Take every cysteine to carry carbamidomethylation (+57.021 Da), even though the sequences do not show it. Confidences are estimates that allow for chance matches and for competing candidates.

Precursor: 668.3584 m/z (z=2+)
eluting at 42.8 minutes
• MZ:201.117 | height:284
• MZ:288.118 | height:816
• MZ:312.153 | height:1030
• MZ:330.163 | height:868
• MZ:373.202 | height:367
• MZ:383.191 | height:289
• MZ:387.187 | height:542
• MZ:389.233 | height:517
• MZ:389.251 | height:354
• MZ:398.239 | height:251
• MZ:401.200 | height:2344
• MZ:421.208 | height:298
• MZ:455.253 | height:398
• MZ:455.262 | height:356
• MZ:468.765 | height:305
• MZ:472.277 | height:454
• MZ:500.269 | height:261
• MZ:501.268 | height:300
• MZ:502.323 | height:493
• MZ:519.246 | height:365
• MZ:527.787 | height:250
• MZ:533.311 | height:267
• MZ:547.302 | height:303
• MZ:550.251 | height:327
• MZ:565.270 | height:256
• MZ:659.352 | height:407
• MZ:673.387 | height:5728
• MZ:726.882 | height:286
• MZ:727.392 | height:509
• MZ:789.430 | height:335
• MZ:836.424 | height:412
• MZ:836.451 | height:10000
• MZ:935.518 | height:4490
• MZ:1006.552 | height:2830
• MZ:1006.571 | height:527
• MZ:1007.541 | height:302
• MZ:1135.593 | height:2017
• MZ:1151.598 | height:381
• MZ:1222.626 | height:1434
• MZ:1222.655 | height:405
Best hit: LSEAVYGNLLEK [0.99]
Elemental formula: C60H98N14O20
Calculated monoisotopic mass: 1334.7082 Da
Precursor mass error: -4.4 ppm
Explained intensity: 82%
Bond coverage: 8 of 11
Taxon: Candidatus Lokiarchaeum
Measured neutral mass: 1334.702 Da
Residues whose order the peaks leave open: G7-N8, L10-K12
Marked peaks: 389.23: y3, 502.32: y4, 673.39: y6, 836.45: y7, 935.52: y8, 1006.55: y9, 1135.59: y10, 1222.63: y11, 330.16: b3, 401.20: b4, 500.27: b5, 312.15: b3-H2O, 383.19: b4-H2O, 472.28: a5, 659.35: precursor-H2O^2, 288.12: internal-SEA, 387.19: internal-SEAV, 398.24: internal-GNLL

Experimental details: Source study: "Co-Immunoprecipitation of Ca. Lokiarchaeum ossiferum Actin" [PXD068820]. This sample is of Candidatus Lokiarchaeum ossiferum origin. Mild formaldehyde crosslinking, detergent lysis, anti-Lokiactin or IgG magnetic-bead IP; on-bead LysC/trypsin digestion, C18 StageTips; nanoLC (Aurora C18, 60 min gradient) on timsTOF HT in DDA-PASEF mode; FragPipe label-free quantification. Sample conditions: material: formaldehyde-crosslinked cell lysate; treatment: anti-Lokiactin antibody pull-down; extract: immunoprecipitation, on-bead digest. Cleaved with trypsin. MS/MS acquired on timsTOF HT.